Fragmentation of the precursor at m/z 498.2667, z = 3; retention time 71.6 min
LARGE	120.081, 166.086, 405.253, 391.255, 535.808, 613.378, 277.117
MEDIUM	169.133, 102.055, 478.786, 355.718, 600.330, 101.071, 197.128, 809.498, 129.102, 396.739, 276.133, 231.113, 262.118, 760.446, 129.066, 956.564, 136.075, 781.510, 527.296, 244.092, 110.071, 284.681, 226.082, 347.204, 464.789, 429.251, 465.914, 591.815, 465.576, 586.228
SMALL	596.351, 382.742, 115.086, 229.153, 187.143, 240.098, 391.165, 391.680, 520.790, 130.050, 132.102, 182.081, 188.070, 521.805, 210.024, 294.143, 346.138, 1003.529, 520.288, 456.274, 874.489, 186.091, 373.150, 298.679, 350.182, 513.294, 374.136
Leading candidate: RKTLNPVFNEQF
Assignment confidence: firm
Modifications: none | Calculated monoisotopic mass: 1491.7834 Da | Mass error: -3.4 ppm | Intensity explained: 68% | Protein match: Synaptotagmin-1 (SYT1, P21579) | Position in protein: 200-211 | Neutral mass: 1491.778 Da | Cleavage: one end was not made by the enzyme
Peak identities:
ion	m/z
F immonium	120.081
y1	166.086
b7++	405.253
b9++	535.808
b5	613.378
y2-NH3	277.117
int(PV-CO)	169.133
E immonium	102.055
b8++	478.786
b6++	355.718
b10++	600.330
Q immonium	101.071
int(PV)	197.128
b7	809.498
b7-NH3++	396.739
y2-H2O	276.133
int(FN)	262.118
b8	956.564
b9-NH3++	527.296
int(NE)	244.092
int(NE-H2O)	226.082
b6-NH3++	347.204
b10-NH3++	591.815
b5-NH3	596.351
y2	294.143
b5-NH3++	298.679

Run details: The sample was prepared from Homo sapiens. Conditions of this sample: material: prefrontal cortex, sarkosyl-insoluble filament extract; clinical group: FTLD-TDP type C; extract: sarkosyl-insoluble, chymotrypsin digest; fraction: 4. Digestion enzyme: chymotrypsin. The instrument was Q Exactive Plus, and the fragmentation method was HCD.